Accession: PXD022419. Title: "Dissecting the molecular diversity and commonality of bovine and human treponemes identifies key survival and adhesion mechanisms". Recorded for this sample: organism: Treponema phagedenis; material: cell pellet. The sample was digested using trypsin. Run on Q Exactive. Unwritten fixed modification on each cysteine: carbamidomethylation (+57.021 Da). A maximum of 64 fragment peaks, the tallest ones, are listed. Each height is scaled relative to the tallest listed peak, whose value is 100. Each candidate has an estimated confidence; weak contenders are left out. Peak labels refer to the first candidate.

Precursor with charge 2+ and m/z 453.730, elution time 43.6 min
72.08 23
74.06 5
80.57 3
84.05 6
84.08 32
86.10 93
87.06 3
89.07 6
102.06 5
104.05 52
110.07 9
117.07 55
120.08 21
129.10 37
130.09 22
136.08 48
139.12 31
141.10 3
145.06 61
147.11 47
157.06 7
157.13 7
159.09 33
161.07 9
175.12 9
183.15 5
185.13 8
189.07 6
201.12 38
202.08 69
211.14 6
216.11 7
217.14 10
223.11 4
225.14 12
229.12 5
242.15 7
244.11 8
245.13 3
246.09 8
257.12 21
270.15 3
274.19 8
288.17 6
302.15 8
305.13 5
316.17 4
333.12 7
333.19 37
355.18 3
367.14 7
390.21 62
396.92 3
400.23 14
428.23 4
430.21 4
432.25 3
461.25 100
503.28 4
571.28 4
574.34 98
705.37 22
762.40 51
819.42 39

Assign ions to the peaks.
147.11 is y1 +K; 333.19 is y2 +W; 390.21 is y3 +G; 461.25 is y4 +A; 574.34 is y5 +L; 705.37 is y6 +M; 762.40 is y7 +G; 819.42 is y8 +G; 145.06 is b2 +SG; 202.08 is b3 +G; 333.12 is b4 +M; 129.10 is y1-H2O; 130.09 is y1-NH3; 316.17 is y2-NH3; 117.07 is a2; 305.13 is a4; 157.13 is int(LA-CO); 161.07 is int(GM-CO); 185.13 is int(LA); 189.07 is int(GM); 216.11 is int(GW-CO); 217.14 is int(ML-CO); 242.15 is int(LAG); 244.11 is int(GW); 245.13 is int(ML); 246.09 is int(GGM); 302.15 is int(GML); 428.23 is int(LAGW); 84.08 is imm(K-NH3); 86.10 is imm(L/I); 104.05 is imm(M); 159.09 is imm(W)

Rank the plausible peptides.
SGGMLAGWK
Conf.: 99%

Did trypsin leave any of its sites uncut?
None.

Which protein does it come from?
NADP-dependent alcohol dehydrogenase (HMPREF9195_02200, A0AA87TDY3, Treponema medium), residues 49 to 57; the same sequence is also encoded elsewhere (other genes: 2).